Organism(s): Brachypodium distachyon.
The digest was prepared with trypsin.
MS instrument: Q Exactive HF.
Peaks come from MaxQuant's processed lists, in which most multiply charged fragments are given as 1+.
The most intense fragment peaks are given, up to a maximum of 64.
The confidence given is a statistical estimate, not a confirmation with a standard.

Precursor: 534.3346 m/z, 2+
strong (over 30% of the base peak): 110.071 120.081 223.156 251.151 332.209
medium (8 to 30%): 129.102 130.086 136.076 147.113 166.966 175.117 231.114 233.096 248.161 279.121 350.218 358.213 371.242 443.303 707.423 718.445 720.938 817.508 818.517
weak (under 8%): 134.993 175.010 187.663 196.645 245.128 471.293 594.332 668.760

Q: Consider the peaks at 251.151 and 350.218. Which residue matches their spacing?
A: The gap amounts to 99.067; the matching residue is valine (V) at residue mass 99.068.

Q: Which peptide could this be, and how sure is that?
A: {"HLVPFLLTK": 0.99}

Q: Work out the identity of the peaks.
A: 110.071 = imm H | 120.081 = imm F | 129.102 = y(1)-H2O | 130.086 = y(1)-NH3 | 147.113 = y(1) | 223.156 = a(2) | 245.128 = internal PF | 248.161 = y(2) | 251.151 = b(2) | 332.209 = b(3)-H2O | 350.218 = b(3) | 358.213 = internal PFL | 471.293 = internal PFLL | 594.332 = b(5) | 707.423 = b(6) | 718.445 = y(6) | 817.508 = y(7) | 818.517 = y(7) 13C

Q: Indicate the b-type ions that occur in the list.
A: b2, b3, b5 and b6.

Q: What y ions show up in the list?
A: y1, y2, y6 and y7.

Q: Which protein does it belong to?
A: PORR domain-containing protein (LOC100845361, I1GQ08), residues 40 to 48.